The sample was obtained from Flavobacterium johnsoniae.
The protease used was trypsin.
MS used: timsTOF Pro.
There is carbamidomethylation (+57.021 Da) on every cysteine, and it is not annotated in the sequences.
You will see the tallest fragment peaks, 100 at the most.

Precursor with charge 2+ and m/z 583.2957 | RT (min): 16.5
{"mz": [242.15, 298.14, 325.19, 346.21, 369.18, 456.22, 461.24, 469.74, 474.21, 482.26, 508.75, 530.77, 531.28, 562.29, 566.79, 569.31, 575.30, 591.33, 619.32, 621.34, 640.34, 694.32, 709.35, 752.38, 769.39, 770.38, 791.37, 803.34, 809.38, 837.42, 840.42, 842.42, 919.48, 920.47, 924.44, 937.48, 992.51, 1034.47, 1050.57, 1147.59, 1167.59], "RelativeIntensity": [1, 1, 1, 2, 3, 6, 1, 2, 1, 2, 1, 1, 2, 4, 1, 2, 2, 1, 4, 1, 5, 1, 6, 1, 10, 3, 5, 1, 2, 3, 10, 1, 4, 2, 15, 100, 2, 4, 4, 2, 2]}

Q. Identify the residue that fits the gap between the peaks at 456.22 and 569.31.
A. It works out to 113.09, which fits leucine or isoleucine (L/I) (residue mass 113.08).

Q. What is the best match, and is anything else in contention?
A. DIPAEAIHGDK
Conf.: 0.99
Other candidates: nothing close

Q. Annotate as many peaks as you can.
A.
| m/z | ion |
|---|---|
| 937.48 | y9 |
| 769.39 | y7 |
| 840.42 | y8 |
| 456.22 | y4 |
| 640.34 | y6 |
| 619.32 | internal PAEAIH |
| 369.18 | internal PAEA |
| 569.31 | y5 |
| 482.26 | internal PAEAI |
| 298.14 | internal PAE |

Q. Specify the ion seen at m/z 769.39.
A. mz=769.39; ion=y7; description=the last 7 residues (EAIHGDK), charge 1+

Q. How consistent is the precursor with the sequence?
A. Computed m/z 583.2960, giving -0.6 ppm error.

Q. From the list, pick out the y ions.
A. y4, y5, y6, y7, y8 and y9.

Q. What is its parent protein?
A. DEAD-box ATP-dependent RNA helicase RhpA (BKM63_22050, A0A1J7CDB9), residues 269 to 279; the same sequence is also encoded elsewhere (other genes: 1).